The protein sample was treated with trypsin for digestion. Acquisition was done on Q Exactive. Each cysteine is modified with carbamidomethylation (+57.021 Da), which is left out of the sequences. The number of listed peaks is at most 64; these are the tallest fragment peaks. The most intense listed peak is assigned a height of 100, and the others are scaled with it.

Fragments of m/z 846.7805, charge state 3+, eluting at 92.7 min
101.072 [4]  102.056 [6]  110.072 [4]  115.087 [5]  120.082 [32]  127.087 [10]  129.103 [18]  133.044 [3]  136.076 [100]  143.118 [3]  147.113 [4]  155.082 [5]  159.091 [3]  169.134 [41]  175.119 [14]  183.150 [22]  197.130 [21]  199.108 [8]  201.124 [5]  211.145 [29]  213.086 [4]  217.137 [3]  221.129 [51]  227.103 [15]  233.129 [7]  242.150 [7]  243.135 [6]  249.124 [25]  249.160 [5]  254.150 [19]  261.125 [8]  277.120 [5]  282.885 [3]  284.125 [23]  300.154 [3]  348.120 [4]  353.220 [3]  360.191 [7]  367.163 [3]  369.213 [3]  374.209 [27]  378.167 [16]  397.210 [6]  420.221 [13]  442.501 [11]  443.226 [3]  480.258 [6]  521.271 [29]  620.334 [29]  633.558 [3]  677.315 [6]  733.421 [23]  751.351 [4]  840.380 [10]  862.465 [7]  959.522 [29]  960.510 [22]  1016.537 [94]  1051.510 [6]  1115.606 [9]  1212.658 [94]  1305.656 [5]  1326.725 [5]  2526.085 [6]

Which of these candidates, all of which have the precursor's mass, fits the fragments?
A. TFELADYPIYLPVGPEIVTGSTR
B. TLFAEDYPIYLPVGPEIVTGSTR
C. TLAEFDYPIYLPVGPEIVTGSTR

The peptide is TFELADYPIYLPVGPEIVTGSTR (A). b and y ions matched: 15 for A, 13 for B and 13 for C.

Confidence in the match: 99%
Peak annotations: imm Y at 136.08 | y10 at 1016.54 | y12 at 1212.66 | a2 at 221.13 | internal PV-CO at 169.13 | imm F at 120.08 | y9 at 959.52 | internal PI at 211.15 | y5 at 521.27 | y6 at 620.33 | internal YPI at 374.21 | b2 at 249.12 | internal GPE at 284.13 | y7 at 733.42 | internal PI-CO at 183.15 | internal PV at 197.13 | internal PVG at 254.15 | b3 at 378.17 | internal PE at 227.10 | y1 at 175.12 | y4 at 420.22 | internal GP-CO at 127.09 | b7 at 840.38 | y11 at 1115.61 | internal YP at 261.13 | internal PE-CO at 199.11 | internal YP-CO at 233.13 | y8 at 862.47 | imm E at 102.06 | y9^2 at 480.26 | internal GPEI at 397.21 | internal EL at 243.14 | b6 at 677.32 | internal GP at 155.08 | internal FE at 277.12 | internal VT at 201.12 | internal LAD at 300.15